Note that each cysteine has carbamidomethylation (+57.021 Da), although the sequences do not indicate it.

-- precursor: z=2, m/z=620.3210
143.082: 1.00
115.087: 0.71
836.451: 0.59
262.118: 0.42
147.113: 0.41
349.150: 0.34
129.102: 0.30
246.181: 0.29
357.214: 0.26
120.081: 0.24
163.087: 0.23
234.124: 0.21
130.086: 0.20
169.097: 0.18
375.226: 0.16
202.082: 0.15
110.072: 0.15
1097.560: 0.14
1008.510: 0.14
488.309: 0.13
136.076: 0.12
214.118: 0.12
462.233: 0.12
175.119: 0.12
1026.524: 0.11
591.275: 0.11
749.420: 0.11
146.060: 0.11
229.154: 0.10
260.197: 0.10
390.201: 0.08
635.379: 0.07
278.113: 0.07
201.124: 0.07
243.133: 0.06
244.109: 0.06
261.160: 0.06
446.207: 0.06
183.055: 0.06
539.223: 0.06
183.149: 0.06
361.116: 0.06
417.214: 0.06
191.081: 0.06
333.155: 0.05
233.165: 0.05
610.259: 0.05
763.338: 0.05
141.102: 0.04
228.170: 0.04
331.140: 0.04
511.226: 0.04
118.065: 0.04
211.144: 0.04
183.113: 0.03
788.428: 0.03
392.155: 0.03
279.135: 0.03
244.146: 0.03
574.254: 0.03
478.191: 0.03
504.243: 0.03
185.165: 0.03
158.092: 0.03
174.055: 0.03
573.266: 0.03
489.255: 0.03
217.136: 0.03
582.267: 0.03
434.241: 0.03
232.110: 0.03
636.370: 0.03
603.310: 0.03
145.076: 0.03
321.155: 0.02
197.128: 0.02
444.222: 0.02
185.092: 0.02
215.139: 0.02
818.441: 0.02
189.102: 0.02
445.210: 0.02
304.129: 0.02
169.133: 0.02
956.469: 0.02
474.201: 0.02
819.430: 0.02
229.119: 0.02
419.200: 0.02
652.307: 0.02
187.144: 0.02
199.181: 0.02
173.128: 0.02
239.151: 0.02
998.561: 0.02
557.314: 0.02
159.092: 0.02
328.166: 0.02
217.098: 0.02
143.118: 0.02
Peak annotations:
147.113 y1
246.181 y2
375.226 y3
488.309 y4
635.379 y5
749.420 y6
836.451 y7
1026.524 y8
1097.560 y9
143.082 b2
214.118 b3
129.102 y1-H2O
130.086 y1-NH3
228.170 y2-H2O
229.154 y2-NH3
357.214 y3-H2O
818.441 y7-H2O
819.430 y7-NH3
1008.510 y8-H2O
115.087 a2
201.124 int EV-CO
202.082 int SN
215.139 int IE-CO
229.119 int EV
233.165 int FI-CO
234.124 int AW[Trp->Kynurenin]-CO
243.133 int IE
261.160 int FI
262.118 int AW[Trp->Kynurenin]
278.113 int W[Trp->Kynurenin]S
331.140 int AW[Trp->Kynurenin]S-H2O
333.155 int AAW[Trp->Kynurenin]
349.150 int AW[Trp->Kynurenin]S
390.201 int FIE
392.155 int W[Trp->Kynurenin]SN
462.233 int SNFI
504.243 int NFIE
539.223 int W[Trp->Kynurenin]SNF
120.081 imm. F
159.092 imm. W
What it could be:
#1 AAAW[Trp->Kynurenin]SNFIEVK	90%
Modified residues: oxidation to kynurenine on W4
Theoretical neutral mass: 1238.6295 Da
Matched intensity: 72%
Species: Spodoptera frugiperda
Neutral mass: 1238.627 Da
Residues whose order the peaks leave open: none

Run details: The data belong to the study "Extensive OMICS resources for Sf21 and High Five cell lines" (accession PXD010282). The study's record names Spodoptera frugiperda and Trichoplusia ni. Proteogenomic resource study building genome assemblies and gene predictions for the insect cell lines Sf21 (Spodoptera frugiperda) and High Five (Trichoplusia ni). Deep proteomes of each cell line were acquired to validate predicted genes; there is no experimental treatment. Sample conditions: strain: Sf21; material: cells; extract: tryptic peptides, high pH reversed-phase prefractionated; method: MaxQuant Andromeda peak list, HCD FTMS. The digestion used trypsin. Where isotope peaks gave a fragment's charge, it was converted to its singly charged m/z.